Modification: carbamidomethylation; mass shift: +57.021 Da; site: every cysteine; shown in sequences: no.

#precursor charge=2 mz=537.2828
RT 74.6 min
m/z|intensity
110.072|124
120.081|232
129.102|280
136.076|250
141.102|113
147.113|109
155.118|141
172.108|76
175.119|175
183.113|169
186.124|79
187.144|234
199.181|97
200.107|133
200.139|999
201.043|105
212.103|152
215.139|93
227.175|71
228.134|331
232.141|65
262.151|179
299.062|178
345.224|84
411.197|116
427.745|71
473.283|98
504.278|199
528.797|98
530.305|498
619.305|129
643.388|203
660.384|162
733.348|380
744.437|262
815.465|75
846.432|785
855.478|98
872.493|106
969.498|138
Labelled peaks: 175.119 y1 +R, 262.151 y2 +S, 504.278 y4 +LE, 619.305 y5 +D, 733.348 y6 +N, 846.432 y7 +L, 228.134 b2 +NI, 200.139 a2, 199.181 internal IL-CO, 227.175 internal IL
Best candidate: NILNDLESR (prob. 99%)
Chemical formula: C44H76N14O17
Calculated monoisotopic mass: 1072.5513 Da
Mass error: -0.2 ppm
Explained intensity: 42%
Order taken from the database: N1-I2, L6-E7

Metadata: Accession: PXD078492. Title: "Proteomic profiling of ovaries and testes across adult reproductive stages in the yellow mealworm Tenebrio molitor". The sample was sourced from Tenebrio molitor. Sample conditions: material: ovary; time: 1 days post-eclosion. Protein cleavage by trypsin. Acquired on Q Exactive HF with HCD.